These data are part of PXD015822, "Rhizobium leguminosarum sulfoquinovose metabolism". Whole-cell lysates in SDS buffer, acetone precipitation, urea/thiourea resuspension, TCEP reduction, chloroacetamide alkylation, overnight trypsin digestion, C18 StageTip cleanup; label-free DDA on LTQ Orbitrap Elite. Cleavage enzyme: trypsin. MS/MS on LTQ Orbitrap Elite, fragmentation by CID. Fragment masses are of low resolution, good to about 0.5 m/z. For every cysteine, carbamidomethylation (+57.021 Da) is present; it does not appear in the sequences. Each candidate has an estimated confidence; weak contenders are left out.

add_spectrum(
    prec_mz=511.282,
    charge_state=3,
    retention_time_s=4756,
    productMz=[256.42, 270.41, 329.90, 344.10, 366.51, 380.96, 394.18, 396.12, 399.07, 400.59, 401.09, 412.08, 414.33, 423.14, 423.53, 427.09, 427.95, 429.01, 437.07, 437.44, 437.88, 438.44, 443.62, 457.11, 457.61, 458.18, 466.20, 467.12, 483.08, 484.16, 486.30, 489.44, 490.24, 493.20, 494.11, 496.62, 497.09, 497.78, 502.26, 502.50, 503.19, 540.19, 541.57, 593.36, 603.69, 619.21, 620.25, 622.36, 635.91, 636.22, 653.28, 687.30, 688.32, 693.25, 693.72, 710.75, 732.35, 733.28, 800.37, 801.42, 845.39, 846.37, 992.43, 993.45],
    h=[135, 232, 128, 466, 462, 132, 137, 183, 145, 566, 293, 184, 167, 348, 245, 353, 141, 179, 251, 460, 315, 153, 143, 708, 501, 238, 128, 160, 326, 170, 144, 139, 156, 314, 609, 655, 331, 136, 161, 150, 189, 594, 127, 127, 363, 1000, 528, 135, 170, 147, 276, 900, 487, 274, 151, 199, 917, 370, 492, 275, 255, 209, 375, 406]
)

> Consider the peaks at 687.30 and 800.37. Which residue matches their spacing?
Measured gap 113.07 versus residue mass 113.08: a match to leucine or isoleucine (L/I).

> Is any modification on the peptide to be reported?
No modification to report.

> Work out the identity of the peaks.
619.21: y(5)
732.35: y(6)
687.30: b(6)
457.11: b(8)++
496.62: y(8)++
540.19: b(5)
400.59: b(7)++
620.25: y(5) isotope
800.37: b(7)
688.32: b(6) isotope
344.10: b(6)++
366.51: y(6)++
992.43: y(8)
733.28: y(6) isotope
427.09: b(4)
423.14: y(7)++
801.42: b(7) isotope
693.25: b(12)++ or y(12)-H2O++
845.39: y(7)
635.91: b(11)++
414.33: y(7)-H2O++
427.95: b(4) isotope

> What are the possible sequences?
KSNPLFLLDEIDK
Confidence in the match: 0.99
Other candidates: -

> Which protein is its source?
Lon protease (lon, A0A154INL1, Rhizobium leguminosarum), residues 417 to 429 (not unique: other genes encoding it, 1).

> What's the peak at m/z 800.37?
Identity of m/z 800.37: b(7) - the first 7 residues (KSNPLFL), charge 1+.

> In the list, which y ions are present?
y5, y6, y7 and y8.